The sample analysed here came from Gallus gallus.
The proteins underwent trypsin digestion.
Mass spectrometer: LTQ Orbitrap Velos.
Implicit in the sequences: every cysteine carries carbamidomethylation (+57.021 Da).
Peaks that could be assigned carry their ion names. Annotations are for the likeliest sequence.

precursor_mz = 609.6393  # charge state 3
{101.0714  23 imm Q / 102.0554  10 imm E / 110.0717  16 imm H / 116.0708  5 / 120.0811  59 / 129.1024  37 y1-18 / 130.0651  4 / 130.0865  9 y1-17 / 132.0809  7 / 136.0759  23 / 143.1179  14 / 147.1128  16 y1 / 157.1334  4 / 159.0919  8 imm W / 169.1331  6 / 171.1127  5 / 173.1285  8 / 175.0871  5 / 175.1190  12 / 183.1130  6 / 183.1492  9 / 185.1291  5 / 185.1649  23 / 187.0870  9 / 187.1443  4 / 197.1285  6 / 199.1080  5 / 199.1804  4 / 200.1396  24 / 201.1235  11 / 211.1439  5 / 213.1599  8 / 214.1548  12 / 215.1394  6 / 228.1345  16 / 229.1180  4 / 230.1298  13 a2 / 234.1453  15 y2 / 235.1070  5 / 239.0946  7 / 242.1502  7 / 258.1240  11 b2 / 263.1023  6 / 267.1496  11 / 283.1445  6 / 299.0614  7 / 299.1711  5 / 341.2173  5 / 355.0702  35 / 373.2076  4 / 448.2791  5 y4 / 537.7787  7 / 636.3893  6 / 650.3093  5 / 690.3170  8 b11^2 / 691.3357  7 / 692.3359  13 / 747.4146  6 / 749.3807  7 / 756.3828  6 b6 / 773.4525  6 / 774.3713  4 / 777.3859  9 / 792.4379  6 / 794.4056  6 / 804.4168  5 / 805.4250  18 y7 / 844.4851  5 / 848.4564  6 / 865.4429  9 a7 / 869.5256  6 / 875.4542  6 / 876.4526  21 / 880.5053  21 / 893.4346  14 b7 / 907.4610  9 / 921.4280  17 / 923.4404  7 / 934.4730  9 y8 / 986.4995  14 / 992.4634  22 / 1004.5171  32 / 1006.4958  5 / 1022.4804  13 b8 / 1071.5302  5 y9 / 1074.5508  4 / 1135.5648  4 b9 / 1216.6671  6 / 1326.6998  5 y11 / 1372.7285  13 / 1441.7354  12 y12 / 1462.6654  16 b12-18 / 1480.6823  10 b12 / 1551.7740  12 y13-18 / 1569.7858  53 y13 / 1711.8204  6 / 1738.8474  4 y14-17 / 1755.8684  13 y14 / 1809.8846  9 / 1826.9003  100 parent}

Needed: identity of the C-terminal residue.
Residue: lysine (K).

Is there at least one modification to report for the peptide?
No, none to report.

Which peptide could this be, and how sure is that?
AWQDRVHELEDTLSK (confidence 0.99)

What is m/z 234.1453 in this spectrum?
Peak at m/z 234.1453, assigned y2: the last 2 residues (SK), charge 1+.

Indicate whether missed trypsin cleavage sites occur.
1, after R5.

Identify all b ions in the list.
b2, b6, b7, b8, b9, b11 and b12.

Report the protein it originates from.
Lamin-B1 (LMNB1, P14731), residues 315 to 329.